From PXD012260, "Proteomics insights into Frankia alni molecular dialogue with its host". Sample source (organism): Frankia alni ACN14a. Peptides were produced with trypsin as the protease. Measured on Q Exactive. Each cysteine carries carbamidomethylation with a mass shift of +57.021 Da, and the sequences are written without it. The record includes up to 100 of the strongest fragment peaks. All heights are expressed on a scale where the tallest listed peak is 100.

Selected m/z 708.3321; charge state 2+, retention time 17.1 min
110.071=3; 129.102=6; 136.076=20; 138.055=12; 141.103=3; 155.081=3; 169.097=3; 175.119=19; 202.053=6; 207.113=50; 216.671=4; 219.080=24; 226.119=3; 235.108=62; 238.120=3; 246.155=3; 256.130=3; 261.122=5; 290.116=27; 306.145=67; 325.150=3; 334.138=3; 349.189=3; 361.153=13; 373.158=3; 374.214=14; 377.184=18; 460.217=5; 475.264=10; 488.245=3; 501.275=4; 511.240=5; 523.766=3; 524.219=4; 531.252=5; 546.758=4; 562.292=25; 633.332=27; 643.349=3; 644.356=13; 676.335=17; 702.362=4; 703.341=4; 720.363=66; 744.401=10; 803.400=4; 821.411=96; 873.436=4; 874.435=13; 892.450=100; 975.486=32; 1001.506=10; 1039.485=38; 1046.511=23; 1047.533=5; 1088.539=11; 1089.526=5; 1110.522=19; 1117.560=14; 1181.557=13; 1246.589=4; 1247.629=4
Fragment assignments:
y(1)	175.119
y(2)	246.155
y(4)	374.214
y(5)	475.264
y(6)	562.292
y(7)	633.332
y(8)	720.363
y(9)	821.411
y(10)	892.450
y(11)	1039.485
y(12)	1110.522
y(13)	1181.557
b(2)	235.108
b(3)	306.145
b(4)	377.184
b(5)	524.219
y(8)-NH3	703.341
y(9)-H2O	803.400
y(10)-H2O	874.435
y(11)-CH4SO	975.486
y(11)-H2O²⁺	511.240
y(12)-H2O²⁺	546.758
y(13)-CH4SO	1117.560
b(5)-CH4SO	460.217
b(6)-CH4SO	531.252
a(2)	207.113
a(4)	349.189
parent-CH4SO²⁺	676.335
int AM(+15.99)	219.080
int AAM(+15.99)	290.116
int AAM(+15.99)A	361.153
immonium Y	136.076
Interpretation: AYAAM(+15.99)ATSASTGAAR - 0.99
Modified residues: oxidation on M5
Calculated mass: 1414.6511 Da
Bonds covered: 12 of 14
Protein match: Dihydroxy-acid dehydratase (ilvD, Q0RAS3)
Precursor neutral mass: 1414.650 Da
Order taken from the database: A1-Y2, G12-A13